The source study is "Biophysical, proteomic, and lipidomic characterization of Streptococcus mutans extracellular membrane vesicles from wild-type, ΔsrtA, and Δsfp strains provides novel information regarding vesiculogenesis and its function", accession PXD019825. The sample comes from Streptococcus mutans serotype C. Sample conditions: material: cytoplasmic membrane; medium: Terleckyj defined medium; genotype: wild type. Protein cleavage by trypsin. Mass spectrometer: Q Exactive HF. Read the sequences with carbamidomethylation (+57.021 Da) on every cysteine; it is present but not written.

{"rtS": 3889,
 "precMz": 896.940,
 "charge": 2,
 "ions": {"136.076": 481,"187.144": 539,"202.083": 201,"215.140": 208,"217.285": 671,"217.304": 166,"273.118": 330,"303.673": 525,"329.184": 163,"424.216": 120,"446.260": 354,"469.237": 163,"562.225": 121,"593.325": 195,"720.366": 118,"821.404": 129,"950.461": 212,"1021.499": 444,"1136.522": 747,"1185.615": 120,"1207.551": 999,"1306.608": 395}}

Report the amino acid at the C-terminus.
K (lysine).

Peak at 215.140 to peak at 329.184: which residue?
Observed difference: 114.044. Matching residue: asparagine (N). Residue mass: 114.043.

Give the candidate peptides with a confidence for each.
TLNSAVAN(+0.98)AENNFGLEK - very high

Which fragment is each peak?
187.14: a2, 202.08: int NS, 215.14: b2, 273.12: int NSA, 329.18: b3, 446.26: y4, 469.24: b5-H2O, 593.33: y5, 821.40: y7, 950.46: y8, 1021.50: y9, 1136.52: y10, 1207.55: y11, 1306.61: y12

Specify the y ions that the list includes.
y4, y5, y7, y8, y9, y10, y11 and y12.